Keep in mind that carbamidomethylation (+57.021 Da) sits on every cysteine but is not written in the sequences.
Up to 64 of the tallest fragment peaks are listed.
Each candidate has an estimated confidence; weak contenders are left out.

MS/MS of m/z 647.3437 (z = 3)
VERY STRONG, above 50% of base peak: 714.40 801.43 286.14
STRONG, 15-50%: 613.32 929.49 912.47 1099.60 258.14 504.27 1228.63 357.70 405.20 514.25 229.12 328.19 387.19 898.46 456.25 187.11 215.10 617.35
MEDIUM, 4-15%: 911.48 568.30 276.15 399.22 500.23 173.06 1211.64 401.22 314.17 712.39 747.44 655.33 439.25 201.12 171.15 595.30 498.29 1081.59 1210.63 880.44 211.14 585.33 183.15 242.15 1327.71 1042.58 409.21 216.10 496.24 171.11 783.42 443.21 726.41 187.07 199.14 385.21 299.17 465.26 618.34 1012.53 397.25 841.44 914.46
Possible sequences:
1. DGLLDVVEGLQSPLVEEK: 99%
Chemical formula: C85H142N20O31
Theoretical neutral mass: 1939.0150 Da
Matched intensity: 92%
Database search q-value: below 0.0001
What each peak is: 276.15: y2; 405.20: y3; 504.27: y4; 617.35: y5; 714.40: y6; 357.70: y6²⁺; 801.43: y7; 401.22: y7²⁺; 929.49: y8; 465.26: y8²⁺; 1042.58: y9; 1099.60: y10; 1228.63: y11; 1327.71: y12; 173.06: b2; 286.14: b3; 399.22: b4; 514.25: b5; 613.32: b6; 712.39: b7; 841.44: b8; 898.46: b9; 387.19: y3-H2O; 783.42: y7-H2O; 911.48: y8-H2O; 912.47: y8-NH3; 456.25: y8-H2O²⁺; 1081.59: y10-H2O; 1210.63: y11-H2O; 496.24: b5-H2O; 595.30: b6-H2O; 880.44: b9-H2O; 258.14: a3; 585.33: a6; 171.11: internal-GL; 171.15: internal-VV-CO; 183.15: internal-PL-CO; 187.07: internal-EG; 187.11: internal-DV-CO; 199.14: internal-VV; 201.12: internal-LD-CO; 211.14: internal-PL; 215.10: internal-DV; 216.10: internal-QS; 229.12: internal-LD; 242.15: internal-LQ; 299.17: internal-GLQ; 314.17: internal-DVV; 328.19: internal-LDV; 385.21: internal-VVEG; 397.25: internal-SPLV; 439.25: internal-PLVE; 443.21: internal-DVVE; 568.30: internal-PLVEE

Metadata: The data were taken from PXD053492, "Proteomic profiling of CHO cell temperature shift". Source organism: Cricetulus griseus. Conditions of this sample: strain: CHO-K1 (monoclonal antibody producing); material: cells; medium: SFM-II; treatment: 37 °C (no shift). Proteins were proteolysed with trypsin. Run on Orbitrap Eclipse, fragmented with HCD.